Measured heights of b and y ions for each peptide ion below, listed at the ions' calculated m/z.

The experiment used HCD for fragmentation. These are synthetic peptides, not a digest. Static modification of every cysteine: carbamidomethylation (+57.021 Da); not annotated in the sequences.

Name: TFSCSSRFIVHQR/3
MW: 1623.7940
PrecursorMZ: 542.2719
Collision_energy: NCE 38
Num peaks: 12
175.119 36 y1+
249.123 9 b2+
303.178 5 y2+
440.236 10 y3+
521.799 4 y8++
539.305 9 y4+
565.315 13 y9++
645.330 17 y10++
652.389 2 y5+
688.846 100 y11++
762.380 14 y12++
799.457 8 y6+

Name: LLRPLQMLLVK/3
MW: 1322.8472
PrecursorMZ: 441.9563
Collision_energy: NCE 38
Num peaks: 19
147.113 100 y1+
192.142 8 b3++
227.175 33 b2+
246.181 75 y2+
297.210 2 b5++
359.265 30 y3+
361.240 8 b6++
383.277 39 b3+
426.760 9 b7++
472.349 23 y4+
480.329 12 b4+
549.347 6 y9++
593.413 64 b5+
603.390 22 y5+
605.889 15 y10++
721.472 41 b6+
731.448 2 y6+
852.512 67 b7+
965.596 36 b8+

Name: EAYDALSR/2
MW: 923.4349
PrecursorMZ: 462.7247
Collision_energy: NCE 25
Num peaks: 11
175.119 7 y1+
201.087 18 b2+
262.151 52 y2+
362.685 27 y6++
364.150 1 b3+
375.235 54 y3+
446.272 74 y4+
479.177 1 b4+
561.299 100 y5+
724.362 55 y6+
795.400 5 y7+

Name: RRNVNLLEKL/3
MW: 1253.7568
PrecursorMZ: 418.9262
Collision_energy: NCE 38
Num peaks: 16
132.102 23 y1+
157.108 4 b2++
214.130 6 b3++
260.197 11 y2+
263.664 4 b4++
313.210 2 b2+
320.686 100 b5++
377.228 74 b6++
433.770 45 b7++
498.291 43 b8++
526.321 4 b4+
562.338 13 b9++
640.364 15 b5+
753.448 13 b6+
866.532 4 b7+
995.574 2 b8+

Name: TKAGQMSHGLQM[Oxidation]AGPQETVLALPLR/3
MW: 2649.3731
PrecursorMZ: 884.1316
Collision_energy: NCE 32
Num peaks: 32
175.119 46 y1+
230.150 39 b2+
301.187 14 b3+
385.256 89 y3+
449.714 11 b9++
486.267 7 b5+
498.340 39 y4+
506.256 14 b10++
569.377 68 y5+
570.285 32 b11++
617.308 7 b6+
618.869 25 y11++
643.803 21 b12++
679.321 14 b13++
682.461 100 y6+
704.340 7 b7+
707.832 25 b14++
756.358 7 b15++
781.529 50 y7+
820.388 18 b16++
841.398 18 b8+
882.577 82 y8+
898.420 11 b9+
935.433 11 b18++
1077.028 7 b21++
1211.122 14 y23++
1236.731 61 y11+
1286.598 7 b12+
1293.753 75 y12+
1357.635 18 b13+
1364.790 29 y13+
1414.657 18 b14+

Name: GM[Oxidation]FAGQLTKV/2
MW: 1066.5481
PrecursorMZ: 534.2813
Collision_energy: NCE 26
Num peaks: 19
118.086 3 y1+
205.064 52 b2+
246.181 23 y2+
347.229 16 y3+
352.133 24 b3+
423.170 9 b4+
432.253 5 y8++
460.313 10 y4+
475.742 2 b9++
480.191 2 b5+
505.771 5 y9++
588.372 3 y5+
608.250 5 b6+
645.393 41 y6+
716.430 42 y7+
721.334 6 b7+
822.381 10 b8+
863.499 100 y8+
950.476 1 b9+